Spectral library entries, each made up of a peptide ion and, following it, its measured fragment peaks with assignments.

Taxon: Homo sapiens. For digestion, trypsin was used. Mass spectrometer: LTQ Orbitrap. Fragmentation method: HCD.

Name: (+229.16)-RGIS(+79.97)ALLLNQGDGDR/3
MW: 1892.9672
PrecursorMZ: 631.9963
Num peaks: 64
103.474 13
133.065 13
133.086 29
141.980 11
141.987 12
142.009 12
173.507 68
175.119 26 y1
210.127 11
221.789 12
231.988 11
241.866 12
264.695 22
313.203 74 b4-H3PO4²⁺
322.208 16
334.724 21
347.166 71 y3
348.220 14
348.721 100 b5-H3PO4²⁺
391.265 56
405.263 66 b6-H3PO4²⁺
428.358 15
428.397 16
428.430 12
428.459 14
440.255 31
447.808 20
454.251 29 b6²⁺
461.806 64 b7-H3PO4²⁺
469.695 13
489.595 12
511.297 11
518.347 25 b8-H3PO4²⁺
519.216 30 y5
559.659 12
575.370 29 b9-H3PO4²⁺
576.365 11
593.662 34
594.331 21
599.338 98 p-H3PO4³⁺
600.003 49
604.043 11
605.340 30
647.273 27 y6
677.621 12
696.433 14 b5-H3PO4
744.289 11 y7-NH3
761.315 58 y7
772.290 16
809.525 17 b6-H3PO4
811.922 17
818.286 13
819.938 16
844.641 11
874.399 46 y8
922.600 13 b7-H3PO4
1059.702 12
1066.915 13
1102.193 12
1182.378 11
1626.127 11
1627.148 12
1685.868 11
1717.391 11
Match probability: 99%